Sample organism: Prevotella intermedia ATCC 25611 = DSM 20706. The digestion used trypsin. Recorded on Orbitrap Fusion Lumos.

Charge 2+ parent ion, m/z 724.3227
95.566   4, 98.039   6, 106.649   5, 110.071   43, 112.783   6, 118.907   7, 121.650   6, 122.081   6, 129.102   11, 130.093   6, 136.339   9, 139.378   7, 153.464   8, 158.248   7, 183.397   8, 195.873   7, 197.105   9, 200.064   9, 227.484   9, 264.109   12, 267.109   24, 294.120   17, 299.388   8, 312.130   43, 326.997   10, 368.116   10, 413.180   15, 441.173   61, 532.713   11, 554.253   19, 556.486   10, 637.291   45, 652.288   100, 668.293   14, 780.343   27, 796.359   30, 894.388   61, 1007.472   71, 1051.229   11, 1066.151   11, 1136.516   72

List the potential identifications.
SSHELNQPGC(+57.02)YR
How sure: very high
Next best: none

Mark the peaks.
110.071 Imm-H; 267.109 internal HE; 294.120 b3-H2O+; 312.130 b3+; 413.180 a4+; 441.173 b4+; 554.253 b5+; 637.291 y10++; 652.288 y5+; 780.343 y6+; 796.359 b7+; 894.388 y7+; 1007.472 y8+; 1136.516 y9+

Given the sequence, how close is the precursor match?
m/z (calc) = 724.3228; error = -0.1 ppm.

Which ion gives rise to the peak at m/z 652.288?
m/z 652.288, ion y5+, the last 5 residues (PGCYR), charge 1+.

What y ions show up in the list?
y5, y6, y7, y8, y9 and y10.

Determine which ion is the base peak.
Identity of m/z 652.288: y5+ - the last 5 residues (PGCYR), charge 1+.